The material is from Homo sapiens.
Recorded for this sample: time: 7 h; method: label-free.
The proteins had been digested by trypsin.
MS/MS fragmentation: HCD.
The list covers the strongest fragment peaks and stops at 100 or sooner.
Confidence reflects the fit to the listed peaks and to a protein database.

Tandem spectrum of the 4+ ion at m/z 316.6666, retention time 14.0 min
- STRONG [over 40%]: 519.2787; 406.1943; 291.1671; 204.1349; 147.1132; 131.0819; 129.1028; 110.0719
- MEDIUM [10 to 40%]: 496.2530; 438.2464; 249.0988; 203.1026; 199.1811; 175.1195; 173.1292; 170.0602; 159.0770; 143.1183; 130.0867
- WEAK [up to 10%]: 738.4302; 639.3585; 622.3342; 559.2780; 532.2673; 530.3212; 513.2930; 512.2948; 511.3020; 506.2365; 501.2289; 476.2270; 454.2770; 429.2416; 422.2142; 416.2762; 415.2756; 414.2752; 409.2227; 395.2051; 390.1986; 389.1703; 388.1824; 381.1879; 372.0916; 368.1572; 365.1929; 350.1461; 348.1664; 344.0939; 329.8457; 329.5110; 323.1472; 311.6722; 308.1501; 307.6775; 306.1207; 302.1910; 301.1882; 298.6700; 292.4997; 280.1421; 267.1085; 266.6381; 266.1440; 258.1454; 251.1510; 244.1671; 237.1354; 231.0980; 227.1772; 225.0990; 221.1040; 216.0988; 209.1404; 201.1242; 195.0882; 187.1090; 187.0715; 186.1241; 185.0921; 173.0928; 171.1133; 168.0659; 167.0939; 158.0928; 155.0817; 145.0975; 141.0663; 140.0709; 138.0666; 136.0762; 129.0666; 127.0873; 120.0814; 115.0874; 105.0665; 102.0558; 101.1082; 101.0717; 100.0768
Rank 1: SATEHVQGHLGK
Conf.: almost certain
Could also be: none close
Intensity explained: 44%
Bond coverage: 8 of 11
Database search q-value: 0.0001
From protein: Beta-adrenergic receptor kinase 1 (GRK2, P25098)
Residues: 127-138
Precursor neutral mass: 1262.637 Da
Peak labels: immonium H at 110.0719; y1+ at 147.1132; y1-H2O+ at 129.1028; a2+ at 131.0819; y2+ at 204.1349; y1-NH3+ at 130.0867; b2+ at 159.0770; y8++ at 438.2464; y2-H2O+ at 186.1241; y8+++ at 292.4997; immonium E at 102.0558; y5+ at 511.3020; y7+ at 738.4302; y6+ at 639.3585; int TEH at 368.1572; y6-NH3+ at 622.3342; y6-NH3++ at 311.6722; y2-NH3+ at 187.1090; immonium Q at 101.0717; b4+ at 389.1703; immonium K at 101.1082; int HVQ at 365.1929; int QGH at 323.1472; b11++ at 559.2780; int HVQG at 422.2142; b2-H2O+ at 141.0663; int TEH-H2O at 350.1461; y4+ at 454.2770